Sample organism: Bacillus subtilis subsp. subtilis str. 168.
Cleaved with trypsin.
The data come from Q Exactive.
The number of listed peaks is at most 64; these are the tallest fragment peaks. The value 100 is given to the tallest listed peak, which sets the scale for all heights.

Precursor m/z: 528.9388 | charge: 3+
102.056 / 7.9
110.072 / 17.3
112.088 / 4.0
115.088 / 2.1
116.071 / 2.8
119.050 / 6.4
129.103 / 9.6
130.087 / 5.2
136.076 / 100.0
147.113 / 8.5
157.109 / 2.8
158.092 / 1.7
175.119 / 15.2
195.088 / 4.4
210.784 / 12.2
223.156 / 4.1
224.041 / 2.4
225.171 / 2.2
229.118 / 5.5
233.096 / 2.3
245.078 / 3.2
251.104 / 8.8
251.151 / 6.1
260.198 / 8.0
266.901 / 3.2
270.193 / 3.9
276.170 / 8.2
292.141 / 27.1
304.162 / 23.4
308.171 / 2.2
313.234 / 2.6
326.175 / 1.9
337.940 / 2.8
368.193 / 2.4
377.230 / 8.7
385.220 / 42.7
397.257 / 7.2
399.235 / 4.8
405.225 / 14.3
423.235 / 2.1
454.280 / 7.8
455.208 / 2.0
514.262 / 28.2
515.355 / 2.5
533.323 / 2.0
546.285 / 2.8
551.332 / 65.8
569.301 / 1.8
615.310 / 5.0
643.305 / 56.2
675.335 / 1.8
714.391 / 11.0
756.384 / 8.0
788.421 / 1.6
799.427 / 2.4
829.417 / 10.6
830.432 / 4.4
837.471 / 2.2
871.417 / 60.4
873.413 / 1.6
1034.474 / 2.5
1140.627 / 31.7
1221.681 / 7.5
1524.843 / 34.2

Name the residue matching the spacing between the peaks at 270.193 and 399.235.
Gap 129.042: glutamate (E), residue mass 129.043.

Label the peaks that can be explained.
mz,ion
147.113,y1
260.198,y2
397.257,y3
454.280,y4
551.332,y5
276.170,y5²⁺
714.391,y6
829.417,y7
270.193,b2
399.235,b3
514.262,b4
643.305,b5
756.384,b6
871.417,b7
1034.474,b8
129.103,y1-H2O
130.087,y1-NH3
615.310,a5
195.088,internal GH
223.156,internal HI-CO
229.118,internal LD
245.078,internal ED
251.151,internal HI
292.141,internal PGH
308.171,internal GHI
405.225,internal PGHI
455.208,internal YPGH
102.056,immonium E
110.072,immonium H
112.088,immonium R-NH3
136.076,immonium Y

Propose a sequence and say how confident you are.
1. RIEDELDYPGHIK (0.99)

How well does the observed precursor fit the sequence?
A theoretical m/z of 528.9387 puts the error at +0.1 ppm.

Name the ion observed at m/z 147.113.
That's y1 at m/z 147.113, in other words the last residue (K), charge 1+.